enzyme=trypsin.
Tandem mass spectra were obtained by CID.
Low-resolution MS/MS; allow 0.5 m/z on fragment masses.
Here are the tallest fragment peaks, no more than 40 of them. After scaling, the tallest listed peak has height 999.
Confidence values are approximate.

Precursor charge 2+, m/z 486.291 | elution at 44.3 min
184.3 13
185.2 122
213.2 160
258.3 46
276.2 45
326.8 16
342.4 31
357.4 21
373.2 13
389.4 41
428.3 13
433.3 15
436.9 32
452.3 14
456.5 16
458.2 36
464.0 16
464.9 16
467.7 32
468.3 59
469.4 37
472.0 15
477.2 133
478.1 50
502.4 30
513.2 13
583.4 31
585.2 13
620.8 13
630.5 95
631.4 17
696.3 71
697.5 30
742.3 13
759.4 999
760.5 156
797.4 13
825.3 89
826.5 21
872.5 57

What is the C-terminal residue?
That is lysine (K).

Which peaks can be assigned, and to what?
y2 +EK at 276.2, y3 +I at 389.4, y4 +I at 502.4, y5 +Q at 630.5, y6 +E at 759.4, y7 +L at 872.5, y7^2 at 436.9, b2 +VL at 213.2, b3 +E at 342.4, b5 +QI at 583.4, b7 +IE at 825.3, y2-H2O at 258.3, a2 at 185.2, prec-H2O^2 at 477.2, y5+i at 631.4, y6+i at 760.5, b7+i at 826.5

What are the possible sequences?
VLEQIIEK
Confidence: 0.99
Alternatives: none

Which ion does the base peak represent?
m/z 759.4 is identified as y6, representing the last 6 residues (EQIIEK), charge 1+.

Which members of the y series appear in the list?
y2, y3, y4, y5, y6 and y7.

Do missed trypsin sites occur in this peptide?
None.